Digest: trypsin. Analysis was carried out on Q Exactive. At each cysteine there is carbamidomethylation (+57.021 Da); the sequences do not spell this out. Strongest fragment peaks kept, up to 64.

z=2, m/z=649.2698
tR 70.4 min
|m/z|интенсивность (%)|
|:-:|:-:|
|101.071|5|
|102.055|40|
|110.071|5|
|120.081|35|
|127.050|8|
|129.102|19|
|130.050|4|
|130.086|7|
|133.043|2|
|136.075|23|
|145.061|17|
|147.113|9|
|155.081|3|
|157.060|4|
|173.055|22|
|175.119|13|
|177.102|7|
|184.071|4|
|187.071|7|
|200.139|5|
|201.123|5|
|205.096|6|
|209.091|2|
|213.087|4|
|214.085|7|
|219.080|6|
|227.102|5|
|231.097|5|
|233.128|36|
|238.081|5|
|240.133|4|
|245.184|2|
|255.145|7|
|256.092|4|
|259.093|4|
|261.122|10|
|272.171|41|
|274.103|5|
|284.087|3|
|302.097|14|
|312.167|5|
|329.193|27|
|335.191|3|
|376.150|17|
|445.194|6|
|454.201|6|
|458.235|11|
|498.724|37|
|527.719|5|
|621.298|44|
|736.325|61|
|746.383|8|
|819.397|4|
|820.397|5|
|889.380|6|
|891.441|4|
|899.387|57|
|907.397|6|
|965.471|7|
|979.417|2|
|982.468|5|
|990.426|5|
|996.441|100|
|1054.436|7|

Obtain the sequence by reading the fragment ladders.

The precursor has m/z 649.2698 and charge 2+, which gives a neutral mass of 1296.525 Da.

Beginning at water plus a proton (19.018), read the y ions from the C-terminus:
y1 175.119: +156.101 = R
y2 272.171: +97.052 = P
y3 329.193: +57.022 = G
y4 458.235: +129.042 = E
y5 621.298: +163.063 = Y
y6 736.325: +115.027 = D
y7 899.387: +163.062 = Y
y8 996.441: +97.054 = P
The whole peptide (MH+) lies 301.09 above the last y ion, matching a mass that would fit D + W

b ladder, starting at 1.007 for a proton, read from the N-terminus:
b2 173.055: +172.048 = a mass that would fit D + G
b3 302.097: +129.042 = E

These singly charged ions give only part of the sequence: <172.048>EPYDYEGPR.

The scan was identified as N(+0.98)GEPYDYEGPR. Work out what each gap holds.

N(+0.98)G weighs 172.048, for the gap of 172.048.
Whole peptide: calculated 1296.526 Da, measured 1296.525.

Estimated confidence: very high
What each peak is:
  102.055 E immonium
  136.075 Y immonium
  145.061 a2
  155.081 int. GP
  173.055 b2
  175.119 y1
  187.071 int. GE
  209.091 int. EP-H2O
  227.102 int. EP
  233.128 int. PY-CO
  255.145 y2-NH3
  261.122 int. PY
  272.171 y2
  274.103 a3
  284.087 b3-H2O
  302.097 b3
  312.167 y3-NH3
  329.193 y3
  376.150 int. PYD
  458.235 y4
  498.724 y8²⁺
  621.298 y5
  736.325 y6
  899.387 y7
  979.417 y8-NH3
  996.441 y8